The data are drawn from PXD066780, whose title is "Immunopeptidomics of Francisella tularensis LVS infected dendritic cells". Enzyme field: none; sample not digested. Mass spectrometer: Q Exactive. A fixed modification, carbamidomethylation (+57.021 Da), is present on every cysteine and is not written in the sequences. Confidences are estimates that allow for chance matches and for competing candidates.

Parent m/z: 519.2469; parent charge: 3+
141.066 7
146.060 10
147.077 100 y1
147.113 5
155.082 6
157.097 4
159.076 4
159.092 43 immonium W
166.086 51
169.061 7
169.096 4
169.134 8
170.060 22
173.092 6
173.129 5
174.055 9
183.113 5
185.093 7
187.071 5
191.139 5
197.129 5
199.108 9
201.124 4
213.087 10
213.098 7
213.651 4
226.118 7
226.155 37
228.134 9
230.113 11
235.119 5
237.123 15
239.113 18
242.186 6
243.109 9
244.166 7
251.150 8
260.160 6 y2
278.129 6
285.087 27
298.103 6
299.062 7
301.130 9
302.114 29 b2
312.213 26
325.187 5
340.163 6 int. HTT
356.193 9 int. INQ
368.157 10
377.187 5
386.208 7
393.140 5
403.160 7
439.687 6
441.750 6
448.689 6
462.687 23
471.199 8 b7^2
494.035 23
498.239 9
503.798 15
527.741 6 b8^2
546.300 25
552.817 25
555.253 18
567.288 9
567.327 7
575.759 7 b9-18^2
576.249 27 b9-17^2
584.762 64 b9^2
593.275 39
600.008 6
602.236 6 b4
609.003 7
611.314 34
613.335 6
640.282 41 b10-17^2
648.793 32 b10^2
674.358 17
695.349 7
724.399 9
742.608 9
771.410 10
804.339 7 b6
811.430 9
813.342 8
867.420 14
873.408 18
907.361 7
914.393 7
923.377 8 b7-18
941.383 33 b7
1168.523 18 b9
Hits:
1. WDYHTTHINQLQ	secure, 99%
Calculated monoisotopic mass: 1554.7215 Da; Precursor error: -1.7 ppm; Intensity explained: 35%; Bonds covered: 8 of 11; Organism: Mus musculus; Precursor neutral mass: 1554.719 Da; Stretches of unproven order: W1-D2, Y3-H4